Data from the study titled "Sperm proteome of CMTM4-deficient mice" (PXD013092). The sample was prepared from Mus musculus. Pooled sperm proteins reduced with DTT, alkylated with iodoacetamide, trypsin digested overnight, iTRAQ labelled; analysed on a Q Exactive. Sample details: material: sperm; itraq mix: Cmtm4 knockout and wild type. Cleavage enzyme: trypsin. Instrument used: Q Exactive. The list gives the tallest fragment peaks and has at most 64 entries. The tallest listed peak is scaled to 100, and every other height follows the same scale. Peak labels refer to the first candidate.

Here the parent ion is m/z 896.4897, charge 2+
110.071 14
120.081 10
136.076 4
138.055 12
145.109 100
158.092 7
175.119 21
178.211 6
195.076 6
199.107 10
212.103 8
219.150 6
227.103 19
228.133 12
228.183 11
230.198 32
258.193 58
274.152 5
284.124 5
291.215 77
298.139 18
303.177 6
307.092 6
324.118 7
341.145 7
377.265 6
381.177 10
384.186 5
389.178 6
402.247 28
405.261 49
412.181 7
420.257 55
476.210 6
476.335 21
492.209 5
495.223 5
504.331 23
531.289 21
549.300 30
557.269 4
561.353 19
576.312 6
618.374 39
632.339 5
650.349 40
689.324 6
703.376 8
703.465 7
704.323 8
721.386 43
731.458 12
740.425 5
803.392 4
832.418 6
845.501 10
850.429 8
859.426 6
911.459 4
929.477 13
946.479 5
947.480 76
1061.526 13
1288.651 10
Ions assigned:
- 291.215: y(1)
- 420.257: y(2)
- 549.300: y(3)
- 650.349: y(4)
- 721.386: y(5)
- 850.429: y(6)
- 947.480: y(7)
- 1061.526: y(8)
- 1288.651: y(11)
- 258.193: b(1)
- 405.261: b(2)
- 504.331: b(3)
- 561.353: b(4)
- 618.374: b(5)
- 731.458: b(6)
- 845.501: b(7)
- 402.247: y(2)-H2O
- 531.289: y(3)-H2O
- 632.339: y(4)-H2O
- 703.376: y(5)-H2O
- 832.418: y(6)-H2O
- 929.477: y(7)-H2O
- 230.198: a(1)
- 377.265: a(2)
- 476.335: a(3)
- 703.465: a(6)
- 199.107: int(PE-CO)
- 212.103: int(NP)
- 227.103: int(PE)
- 228.133: int(LN)
- 298.139: int(PEA)
- 341.145: int(NPE)
- 412.181: int(NPEA)
- 120.081: F immonium
- 145.109: whole tag
Possible identities:
- [iTRAQ4plex]-IFVGGLNPEATEEK[iTRAQ4plex], probability 99%
Precursor mass error: -0.5 ppm
Share of listed intensity explained: 82%
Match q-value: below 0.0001
Taxon: Mus musculus